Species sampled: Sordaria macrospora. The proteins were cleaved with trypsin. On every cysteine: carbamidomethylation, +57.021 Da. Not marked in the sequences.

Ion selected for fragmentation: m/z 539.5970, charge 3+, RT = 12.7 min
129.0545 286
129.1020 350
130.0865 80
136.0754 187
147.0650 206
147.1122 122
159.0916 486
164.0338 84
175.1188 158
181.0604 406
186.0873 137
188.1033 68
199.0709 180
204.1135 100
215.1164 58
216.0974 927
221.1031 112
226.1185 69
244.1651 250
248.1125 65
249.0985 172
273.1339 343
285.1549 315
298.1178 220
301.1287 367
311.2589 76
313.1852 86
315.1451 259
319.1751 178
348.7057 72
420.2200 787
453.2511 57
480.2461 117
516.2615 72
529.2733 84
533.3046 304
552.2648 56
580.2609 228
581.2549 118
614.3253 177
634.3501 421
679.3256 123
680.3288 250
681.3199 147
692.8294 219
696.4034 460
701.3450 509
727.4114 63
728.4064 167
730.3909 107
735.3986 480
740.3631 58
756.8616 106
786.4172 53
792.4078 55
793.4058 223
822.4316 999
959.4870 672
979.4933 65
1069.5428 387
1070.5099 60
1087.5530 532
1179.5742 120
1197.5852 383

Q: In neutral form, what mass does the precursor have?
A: Multiplying (m/z − 1.00728) by 3 gives a neutral mass of 1615.769 Da.

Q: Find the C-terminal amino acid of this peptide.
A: Residue: arginine (R).

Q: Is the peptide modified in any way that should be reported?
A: No, none.

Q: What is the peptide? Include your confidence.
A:
* SQWQQHSTTITSGR - 99%

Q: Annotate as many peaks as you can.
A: 159.09 imm W, 175.12 y1, 188.10 a2, 199.07 b2-NH3, 215.12 y2-NH3, 216.10 b2, 315.15 QW internal, 319.18 y3, 420.22 y4, 480.25 y9++, 533.30 y5, 580.26 WQQH internal, 634.35 y6, 692.83 y12-NH3++, 701.35 y12++, 735.40 y7, 756.86 y13-NH3++, 822.43 y8, 959.49 y9, 1069.54 y10-H2O, 1070.51 y10-NH3, 1087.55 y10

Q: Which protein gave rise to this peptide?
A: Uncharacterized protein (SMACR_00179, A0A8S9A734), residues 52 to 65.